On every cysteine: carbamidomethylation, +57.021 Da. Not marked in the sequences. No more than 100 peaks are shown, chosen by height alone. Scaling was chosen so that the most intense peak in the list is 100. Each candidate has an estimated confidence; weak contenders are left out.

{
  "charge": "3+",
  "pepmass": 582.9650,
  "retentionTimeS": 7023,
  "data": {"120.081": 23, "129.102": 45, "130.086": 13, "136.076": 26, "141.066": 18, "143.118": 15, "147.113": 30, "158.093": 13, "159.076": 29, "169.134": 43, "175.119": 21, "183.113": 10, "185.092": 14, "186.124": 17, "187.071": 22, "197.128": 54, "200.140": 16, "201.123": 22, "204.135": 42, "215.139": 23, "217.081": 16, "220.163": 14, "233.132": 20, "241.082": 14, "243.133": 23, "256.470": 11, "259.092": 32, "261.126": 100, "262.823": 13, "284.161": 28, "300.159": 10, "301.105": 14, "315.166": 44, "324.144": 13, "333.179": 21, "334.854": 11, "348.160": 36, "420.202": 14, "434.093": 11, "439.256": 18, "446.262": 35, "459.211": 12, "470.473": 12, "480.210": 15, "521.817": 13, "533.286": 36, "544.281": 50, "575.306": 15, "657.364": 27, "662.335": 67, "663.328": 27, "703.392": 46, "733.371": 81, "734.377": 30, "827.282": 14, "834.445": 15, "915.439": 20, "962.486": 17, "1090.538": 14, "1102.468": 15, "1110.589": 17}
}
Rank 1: M[Oxidation]LSPVIEEVASELEGK
Assignment confidence: 99%
Next best: none found
Modifications: oxidation on M1; Elemental formula: C75H127N17O28S; Backbone bonds with an ion: 12 of 15
Assigned peaks:
y1-H2O	129.102
y1-NH3	130.086
int AS-H2O	141.066
y1	147.113
int AS	159.076
int LS-H2O	183.113
int SP	185.092
y2-H2O	186.124
int EG	187.071
b2-CH4SO	197.128
int LS	201.123
y2	204.135
int IE-CO	215.139
int SE	217.081
a2	233.132
int EE-H2O	241.082
int IE	243.133
int EE	259.092
b2	261.126
b3-CH4SO	284.161
y3-H2O	315.166
y3	333.179
b3	348.160
int PVIE	439.256
y4	446.262
int SELE	459.211
b5	544.281
y5	575.306
b6	657.364
y6	662.335
y7	733.371
y7 iso1	734.377
b8	915.439
y10	1090.538

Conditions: A chain-elongating enrichment culture dominated by Clostridium kluyveri was grown in batch bioreactors with ethanol as the only substrate (or with added acetate or butyrate) to test whether the catabolic stoichiometry shifts, for example to direct ethanol-to-hexanoate conversion. Whole-cell shotgun proteomics compared biomass from the inoculum with samples taken at the start of later metabolic phases of the ethanol-only batch, each injected in technical replicate. Sample conditions: organism: Clostridium kluyveri-dominated enrichment culture; material: cell pellet; medium: mineral medium. Digestion of the proteins employed trypsin. The fragmentation method was HCD, and the measurements were made on Q Exactive.